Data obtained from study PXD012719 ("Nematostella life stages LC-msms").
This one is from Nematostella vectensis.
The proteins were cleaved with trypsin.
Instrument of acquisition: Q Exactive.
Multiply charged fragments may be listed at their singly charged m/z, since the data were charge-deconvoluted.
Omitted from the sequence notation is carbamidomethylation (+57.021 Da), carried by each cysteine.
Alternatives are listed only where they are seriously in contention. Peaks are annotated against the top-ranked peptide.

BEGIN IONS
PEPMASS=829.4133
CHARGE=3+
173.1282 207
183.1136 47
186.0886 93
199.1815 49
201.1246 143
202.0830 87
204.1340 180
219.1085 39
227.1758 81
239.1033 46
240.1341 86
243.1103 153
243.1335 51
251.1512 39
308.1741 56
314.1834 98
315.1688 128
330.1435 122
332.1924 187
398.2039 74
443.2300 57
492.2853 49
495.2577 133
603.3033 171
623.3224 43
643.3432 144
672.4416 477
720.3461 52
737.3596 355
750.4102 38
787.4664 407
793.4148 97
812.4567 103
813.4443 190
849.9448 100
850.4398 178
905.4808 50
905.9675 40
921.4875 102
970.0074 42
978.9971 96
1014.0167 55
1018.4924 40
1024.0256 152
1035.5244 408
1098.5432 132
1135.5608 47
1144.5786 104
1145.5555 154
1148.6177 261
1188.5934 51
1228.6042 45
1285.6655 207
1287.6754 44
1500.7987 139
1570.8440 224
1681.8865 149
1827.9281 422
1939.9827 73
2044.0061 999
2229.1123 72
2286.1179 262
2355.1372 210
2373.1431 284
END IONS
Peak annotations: a2 (173.1282); b2-H2O (183.1136); internal-GQ (186.0886); b2 (201.1246); internal-SGG (202.0830); y2 (204.1340); b3-H2O (240.1341); internal-NQ (243.1103); internal-IH (251.1512); y3-H2O (314.1834); b4 (315.1688); internal-SGGQ (330.1435); y3 (332.1924); b5 (443.2300); y4 (495.2577); y5 (623.3224); y11++ (643.3432); y6 (737.3596); y13++ (750.4102); y15++ (849.9448); y7 (850.4398); y16-H2O++ (905.4808); y16-NH3++ (905.9675); y8 (921.4875); y17++ (978.9971); y9-NH3 (1018.4924); y9 (1035.5244); y10 (1148.6177); y11 (1285.6655); y14 (1570.8440); y15-NH3 (1681.8865); y16 (1827.9281); y17-NH3 (1939.9827); y18 (2044.0061); y20 (2229.1123); y21 (2286.1179); y22-H2O (2355.1372); y22 (2373.1431)
Putative peptide: LSGGQSEEQATIHLNAINQYQGK, probability 0.99
Share of listed intensity explained: 69%
Backbone bonds with an ion: 20 of 22
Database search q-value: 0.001
Protein: Fructose-bisphosphate aldolase (NEMVEDRAFT_v1g244812, A7SF13)
Species: Nematostella vectensis
Order not fixed by the main ion series: T11-I12, G22-K23